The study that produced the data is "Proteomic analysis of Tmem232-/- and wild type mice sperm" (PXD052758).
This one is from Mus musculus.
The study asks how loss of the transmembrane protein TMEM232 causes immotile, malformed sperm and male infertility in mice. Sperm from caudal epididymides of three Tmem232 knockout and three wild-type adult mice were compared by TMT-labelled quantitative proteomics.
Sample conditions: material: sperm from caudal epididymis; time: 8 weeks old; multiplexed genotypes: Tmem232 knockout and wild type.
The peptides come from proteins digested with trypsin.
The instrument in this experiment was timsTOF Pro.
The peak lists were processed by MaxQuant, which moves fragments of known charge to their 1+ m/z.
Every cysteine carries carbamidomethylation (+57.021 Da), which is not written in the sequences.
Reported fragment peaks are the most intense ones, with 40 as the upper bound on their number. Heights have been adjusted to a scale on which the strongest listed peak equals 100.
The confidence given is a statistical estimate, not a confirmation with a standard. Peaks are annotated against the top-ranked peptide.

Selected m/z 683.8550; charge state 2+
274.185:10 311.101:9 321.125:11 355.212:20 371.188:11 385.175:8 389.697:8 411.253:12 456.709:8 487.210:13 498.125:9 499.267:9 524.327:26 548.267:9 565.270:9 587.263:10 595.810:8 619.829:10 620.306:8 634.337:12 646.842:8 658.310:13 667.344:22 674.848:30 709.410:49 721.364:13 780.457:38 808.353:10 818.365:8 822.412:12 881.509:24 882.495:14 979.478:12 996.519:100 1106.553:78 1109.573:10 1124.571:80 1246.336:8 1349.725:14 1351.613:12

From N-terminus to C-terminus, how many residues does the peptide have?
Residues: 12.

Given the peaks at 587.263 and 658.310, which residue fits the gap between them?
Here the gap is 71.047, a match for alanine (A) with its residue mass of 71.037.

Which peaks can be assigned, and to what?
274.185 -> y2 +VR, 411.253 -> y3 +H, 524.327 -> y4 +L, 709.410 -> y6 +AN, 355.212 -> y6²⁺, 780.457 -> y7 +A, 881.509 -> y8 +T, 1124.571 -> y10 +EN, 587.263 -> b5, 658.310 -> b6 +A, 1106.553 -> y10-H2O, 674.848 -> precursor-H2O²⁺

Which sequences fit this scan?
ELENTAANLHVR (99%)

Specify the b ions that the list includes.
b5 and b6.

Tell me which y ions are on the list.
y2, y3, y4, y6, y7, y8 and y10.

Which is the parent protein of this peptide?
Secretory carrier-associated membrane protein (Scamp2, Q3TU28), residues 105 to 116.

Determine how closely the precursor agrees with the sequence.
The expected m/z is 683.8573, making the error -3.4 ppm.